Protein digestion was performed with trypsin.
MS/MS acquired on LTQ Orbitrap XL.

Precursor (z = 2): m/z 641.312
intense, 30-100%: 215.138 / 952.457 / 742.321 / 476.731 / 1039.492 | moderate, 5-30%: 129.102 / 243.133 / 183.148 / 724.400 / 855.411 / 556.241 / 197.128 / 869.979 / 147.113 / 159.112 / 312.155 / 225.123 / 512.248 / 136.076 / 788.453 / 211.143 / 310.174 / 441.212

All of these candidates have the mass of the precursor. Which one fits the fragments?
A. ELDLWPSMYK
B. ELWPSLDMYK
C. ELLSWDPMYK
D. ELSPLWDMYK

D: ELSPLWDMYK. Matches among the b and y ions: 5 for A, 6 for B, 5 for C and 10 for D.

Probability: 0.98
Matched peaks:
  129.102 y1-H2O
  136.076 imm. Y
  147.113 y1
  183.148 internal PL-CO
  211.143 internal PL
  215.138 a2
  225.123 b2-H2O
  243.133 b2
  310.174 y2
  312.155 b3-H2O
  441.212 y3
  476.731 y7++
  512.248 internal PLWD
  556.241 y4
  742.321 y5
  855.411 y6
  952.457 y7
  1039.492 y8